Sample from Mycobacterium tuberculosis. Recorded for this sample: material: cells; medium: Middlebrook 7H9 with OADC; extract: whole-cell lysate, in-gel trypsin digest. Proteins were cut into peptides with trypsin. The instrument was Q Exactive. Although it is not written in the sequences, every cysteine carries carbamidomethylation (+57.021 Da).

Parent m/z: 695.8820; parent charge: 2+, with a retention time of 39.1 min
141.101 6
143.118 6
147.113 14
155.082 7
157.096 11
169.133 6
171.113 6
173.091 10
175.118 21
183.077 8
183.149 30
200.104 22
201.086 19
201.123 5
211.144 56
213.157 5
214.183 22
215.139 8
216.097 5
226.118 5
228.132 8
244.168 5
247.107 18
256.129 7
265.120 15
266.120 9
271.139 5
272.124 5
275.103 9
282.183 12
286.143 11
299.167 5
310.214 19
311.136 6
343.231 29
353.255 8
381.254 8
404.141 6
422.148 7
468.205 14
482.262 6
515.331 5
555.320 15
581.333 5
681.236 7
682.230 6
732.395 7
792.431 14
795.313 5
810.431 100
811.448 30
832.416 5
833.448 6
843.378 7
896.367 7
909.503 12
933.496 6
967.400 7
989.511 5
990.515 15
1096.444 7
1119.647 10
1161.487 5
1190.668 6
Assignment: AQ[+0.9840]APLVPGTPDPVK
Match probability: 0.95
Could also be: none
Molecular formula: C63H103N15O20
Mass error: -0.7 ppm
Matched intensity: 38%
Protein: Biotin-dependent acyl-coenzyme A carboxylase alpha3 subunit (accA3, P96890)
Taxon: Mycobacterium tuberculosis
Observed mass: 1389.749 Da
Residues whose order the peaks leave open: A1-Q2, P4-L5, P7-T9, P12-V13
Assigned peaks:
- y1, 147.113
- a2, 173.091
- b2-H2O, 183.077
- b2, 201.086
- PGT internal, 256.129
- b3, 272.124
- APL internal, 282.183
- PLV internal, 310.214
- y3, 343.231
- b5, 482.262
- y5, 555.320
- b6, 581.333
- y8-H2O, 792.431
- y8, 810.431
- y9, 909.503
- b10, 933.496
- y11, 1119.647
- y12, 1190.668